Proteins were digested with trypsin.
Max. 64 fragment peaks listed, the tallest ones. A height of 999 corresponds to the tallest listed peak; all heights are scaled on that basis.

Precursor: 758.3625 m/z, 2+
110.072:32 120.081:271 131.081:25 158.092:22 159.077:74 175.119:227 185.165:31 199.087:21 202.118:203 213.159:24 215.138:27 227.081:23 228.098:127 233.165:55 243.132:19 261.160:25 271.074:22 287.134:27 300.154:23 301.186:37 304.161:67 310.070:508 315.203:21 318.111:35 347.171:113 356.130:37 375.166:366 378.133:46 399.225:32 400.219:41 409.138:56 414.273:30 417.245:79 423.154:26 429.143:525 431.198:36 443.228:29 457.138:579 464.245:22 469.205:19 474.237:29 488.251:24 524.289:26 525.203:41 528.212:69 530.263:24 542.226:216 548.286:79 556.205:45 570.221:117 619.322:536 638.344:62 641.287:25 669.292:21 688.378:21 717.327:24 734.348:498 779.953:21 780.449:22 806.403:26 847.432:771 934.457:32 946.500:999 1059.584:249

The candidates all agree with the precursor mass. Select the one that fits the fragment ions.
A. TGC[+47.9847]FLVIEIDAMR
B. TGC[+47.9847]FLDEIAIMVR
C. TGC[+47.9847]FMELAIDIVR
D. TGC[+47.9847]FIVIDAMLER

Answer: D (TGC[+47.9847]FIVIDAMLER).

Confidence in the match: 90%
Peak assignments: y1 (175.119) | y2 (304.161) | y3 (417.245) | y4 (548.286) | y5 (619.322) | y6 (734.348) | y7 (847.432) | y8 (946.500) | y9 (1059.584) | b2 (159.077) | b3 (310.070) | b4 (457.138) | b5 (570.221) | b6 (669.292) | y1-NH3 (158.092) | y2-NH3 (287.134) | y3-NH3 (400.219) | y6-NH3 (717.327) | a2 (131.081) | a4 (429.143) | a5 (542.226) | IV-CO internal (185.165) | IV internal (213.159) | LE-CO internal (215.138) | FI-CO internal (233.165) | LE internal (243.132) | FI internal (261.160) | IDA internal (300.154) | DAM internal (318.111) | VIDA internal (399.225) | IDAM internal (431.198) | immonium F (120.081)